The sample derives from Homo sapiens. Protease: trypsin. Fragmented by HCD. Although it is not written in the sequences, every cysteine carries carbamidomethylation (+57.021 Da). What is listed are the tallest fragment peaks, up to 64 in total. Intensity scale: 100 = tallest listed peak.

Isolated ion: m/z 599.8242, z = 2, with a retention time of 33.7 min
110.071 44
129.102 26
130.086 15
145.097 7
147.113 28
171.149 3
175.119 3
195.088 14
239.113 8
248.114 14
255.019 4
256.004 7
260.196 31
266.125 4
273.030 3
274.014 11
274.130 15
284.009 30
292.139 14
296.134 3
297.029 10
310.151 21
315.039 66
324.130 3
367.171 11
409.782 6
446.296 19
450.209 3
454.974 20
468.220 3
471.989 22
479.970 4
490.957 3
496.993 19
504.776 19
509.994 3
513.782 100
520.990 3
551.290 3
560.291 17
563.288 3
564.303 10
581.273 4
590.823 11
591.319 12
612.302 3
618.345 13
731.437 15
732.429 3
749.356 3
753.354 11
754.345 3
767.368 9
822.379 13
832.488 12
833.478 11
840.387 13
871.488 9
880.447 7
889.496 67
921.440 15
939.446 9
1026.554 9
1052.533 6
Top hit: ATHGTLGN[Deamidated]SVLK
How sure: secure
Other candidates: nothing close
Chemical formula: C51H87N15O18; Theoretical neutral mass: 1197.6354 Da; Mass error: -1.3 ppm; From protein: Solute carrier family 22 member 12 (SLC22A12, Q96S37); Residues: 538-549
Peak identities:
- 513.782: y10++
- 889.496: y9
- 110.071: immonium H
- 260.196: y2
- 147.113: y1
- 129.102: y1-H2O
- 310.151: b3
- 446.296: y4
- 504.776: y10-H2O++
- 130.086: y1-NH3
- 921.440: b10-H2O
- 731.437: y7
- 292.139: b3-H2O
- 195.088: int HG
- 840.387: b9
- 822.379: b9-H2O
- 618.345: y6
- 590.823: p-H2O++
- 367.171: b4
- 753.354: b8
- 564.303: y11++
- 1026.554: y10
- 871.488: y9-H2O
- 939.446: b10
- 239.113: int TH
- 145.097: a2
- 1052.533: b11
- 468.220: b5
- 296.134: int THG
- 563.288: b6-H2O
- 450.209: b5-H2O